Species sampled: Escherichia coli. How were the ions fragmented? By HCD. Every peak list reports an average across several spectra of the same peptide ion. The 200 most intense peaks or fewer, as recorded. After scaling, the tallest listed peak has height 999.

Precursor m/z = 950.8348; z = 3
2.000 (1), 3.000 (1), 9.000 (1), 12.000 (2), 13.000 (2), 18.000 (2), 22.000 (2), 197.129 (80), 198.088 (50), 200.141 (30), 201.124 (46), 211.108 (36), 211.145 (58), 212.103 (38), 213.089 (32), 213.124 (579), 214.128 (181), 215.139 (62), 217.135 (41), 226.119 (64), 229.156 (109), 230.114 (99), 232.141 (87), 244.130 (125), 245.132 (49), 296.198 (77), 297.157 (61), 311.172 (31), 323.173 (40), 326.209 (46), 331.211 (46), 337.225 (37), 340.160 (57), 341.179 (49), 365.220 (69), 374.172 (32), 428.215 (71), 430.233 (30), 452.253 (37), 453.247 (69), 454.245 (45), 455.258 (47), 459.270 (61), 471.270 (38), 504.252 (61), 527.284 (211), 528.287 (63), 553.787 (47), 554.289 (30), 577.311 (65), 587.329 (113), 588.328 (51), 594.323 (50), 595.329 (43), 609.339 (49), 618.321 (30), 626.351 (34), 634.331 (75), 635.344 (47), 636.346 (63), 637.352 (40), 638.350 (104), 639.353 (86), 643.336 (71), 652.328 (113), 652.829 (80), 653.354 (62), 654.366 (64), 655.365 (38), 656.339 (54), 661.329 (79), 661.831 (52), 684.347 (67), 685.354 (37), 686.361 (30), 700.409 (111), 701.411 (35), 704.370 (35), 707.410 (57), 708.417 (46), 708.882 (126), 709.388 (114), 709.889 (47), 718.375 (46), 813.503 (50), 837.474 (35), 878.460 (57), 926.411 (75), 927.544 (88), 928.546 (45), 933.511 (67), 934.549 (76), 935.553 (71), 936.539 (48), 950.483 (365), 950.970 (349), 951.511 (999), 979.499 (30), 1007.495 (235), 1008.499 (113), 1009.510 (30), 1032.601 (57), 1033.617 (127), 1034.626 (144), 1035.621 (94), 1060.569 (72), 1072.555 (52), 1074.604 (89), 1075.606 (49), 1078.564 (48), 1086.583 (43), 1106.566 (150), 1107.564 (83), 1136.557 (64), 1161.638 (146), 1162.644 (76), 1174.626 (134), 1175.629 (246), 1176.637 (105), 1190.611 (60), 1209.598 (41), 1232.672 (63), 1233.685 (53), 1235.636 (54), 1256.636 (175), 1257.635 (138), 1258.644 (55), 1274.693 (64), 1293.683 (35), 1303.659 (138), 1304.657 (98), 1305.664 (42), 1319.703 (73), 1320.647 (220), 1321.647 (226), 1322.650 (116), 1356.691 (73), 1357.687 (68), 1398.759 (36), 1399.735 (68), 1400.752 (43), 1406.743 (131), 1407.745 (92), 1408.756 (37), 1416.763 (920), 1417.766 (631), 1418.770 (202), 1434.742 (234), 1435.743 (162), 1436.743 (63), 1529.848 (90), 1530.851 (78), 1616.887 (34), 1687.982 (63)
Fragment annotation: 232.141: y2; 331.211: y3; 459.270: y4; 587.329: y5; 700.409: y6; 813.503: y7; 927.544: y8; 1074.604: y9; 1161.638: y10; 1232.672: y11; 1319.703: y12; 1416.763: y13; 708.882: y13^2; 1529.848: y14; 1616.887: y15; 1060.569: y19^2; 1190.611: y21^2; 201.124: b2; 471.270: b4; 634.331: b5; 878.460: b7; 1007.495: b8; 504.252: b8^2; 1106.566: b9; 553.787: b9^2; 1321.647: b11; 661.329: b11^2; 1434.742: b12; 214.128: y2-H2O; 1398.759: y13-H2O; 1399.735: y13-NH3; 297.157: b3-H2O; 453.247: b4-H2O; 454.245: b4-NH3; 1303.659: b11-H2O; 652.328: b11-H2O^2; 979.499: a8; 1078.564: a9; 1406.743: a12; 211.145: internal LP; 217.135: internal PF-CO; 245.132: internal PF; 374.172: internal PFE; 554.289: b9^2 M+1; 588.328: y5 M+1; 635.344: b5 M+1; 652.829: b11-H2O^2 M+1; 661.831: b11^2 M+1; 701.411: y6 M+1; 709.388: y13^2 M+1; 709.889: y13^2 M+2; 928.546: y8 M+1; 1008.499: b8 M+1; 1009.510: b8 M+2; 1075.606: y9 M+1; 1107.564: b9 M+1; 1162.644: y10 M+1; 1233.685: y11 M+1; 1304.657: b11-H2O M+1; 1305.664: b11-H2O M+2; 1322.650: b11 M+1; 1400.752: y13-NH3 M+1; 1407.745: a12 M+1; 1408.756: a12 M+2; 1417.766: y13 M+1; 1418.770: y13 M+2; 1435.743: b12 M+1; 1436.743: b12 M+2; 1530.851: y14 M+1
Top hit: SLNRYPFEVQSLPSASFNLIQQVGR
Est. probability: 0.99
Elemental formula: C128H200N36O38 | Calculated monoisotopic mass: 2849.4824 Da | Intensity explained: 48% | Protein's organism: Escherichia coli | Order not shown by the fragments: S1-L2, N3-R4, G24-R25